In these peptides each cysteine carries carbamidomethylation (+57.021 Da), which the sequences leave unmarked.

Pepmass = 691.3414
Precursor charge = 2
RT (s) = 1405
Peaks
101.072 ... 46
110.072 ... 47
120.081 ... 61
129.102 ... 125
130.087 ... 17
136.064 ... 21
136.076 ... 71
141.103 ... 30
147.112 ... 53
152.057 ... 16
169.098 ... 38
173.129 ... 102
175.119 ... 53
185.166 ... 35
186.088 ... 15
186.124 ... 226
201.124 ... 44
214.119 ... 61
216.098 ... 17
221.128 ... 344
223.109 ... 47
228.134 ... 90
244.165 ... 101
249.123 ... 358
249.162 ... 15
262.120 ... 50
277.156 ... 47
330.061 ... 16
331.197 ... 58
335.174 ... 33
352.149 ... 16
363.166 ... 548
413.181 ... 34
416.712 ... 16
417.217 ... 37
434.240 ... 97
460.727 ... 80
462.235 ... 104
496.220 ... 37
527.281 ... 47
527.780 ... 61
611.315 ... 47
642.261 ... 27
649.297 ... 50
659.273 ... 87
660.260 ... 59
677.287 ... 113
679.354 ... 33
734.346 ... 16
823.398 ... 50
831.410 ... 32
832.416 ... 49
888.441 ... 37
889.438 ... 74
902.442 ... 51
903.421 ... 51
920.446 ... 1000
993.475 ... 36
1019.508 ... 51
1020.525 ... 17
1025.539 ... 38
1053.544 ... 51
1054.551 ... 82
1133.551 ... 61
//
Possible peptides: {"TFNVPGSGNTYPK": 0.99}
Modifications: none | Elemental formula: C62H92N16O20 | Calculated monoisotopic mass: 1380.6674 Da | Precursor mass error: +0.6 ppm | Share of listed intensity explained: 67% | Backbone bonds with an ion: 6 of 12 | Organism: Homo sapiens | Neutral mass: 1380.668 Da | Stretches of unproven order: T1-F2, G6-Y11
What each peak is: 920.446 is y9 | 363.166 is b3 | 249.123 is b2 | 221.128 is a2 | 186.124 is int. NV-CO | 129.102 is y1-H2O | 462.235 is b4 | 244.165 is y2 | 434.240 is a4 | 460.727 is y9^2 | 136.076 is immonium Y | 214.119 is int. NV | 1133.551 is y11 | 120.081 is immonium F | 147.112 is y1 | 902.442 is y9-H2O | 903.421 is y9-NH3 | 1019.508 is y10 | 823.398 is y8 | 262.120 is int. FN | 335.174 is a3 | 130.087 is y1-NH3 | 216.098 is int. NT

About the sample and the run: Organism: Homo sapiens. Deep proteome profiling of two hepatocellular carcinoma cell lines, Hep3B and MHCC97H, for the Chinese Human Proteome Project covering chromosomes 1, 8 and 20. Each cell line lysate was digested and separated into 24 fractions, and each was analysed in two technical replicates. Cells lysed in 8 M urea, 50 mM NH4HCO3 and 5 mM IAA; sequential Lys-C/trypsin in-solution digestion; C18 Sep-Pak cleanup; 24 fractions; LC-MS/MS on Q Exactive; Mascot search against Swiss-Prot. Sample conditions: run type: fraction series; strain: MHCC97H; material: cells; health: hepatocellular carcinoma; method: Q Exactive, data-dependent LC-MS/MS; fraction: fraction 4. MS/MS fragmentation: HCD.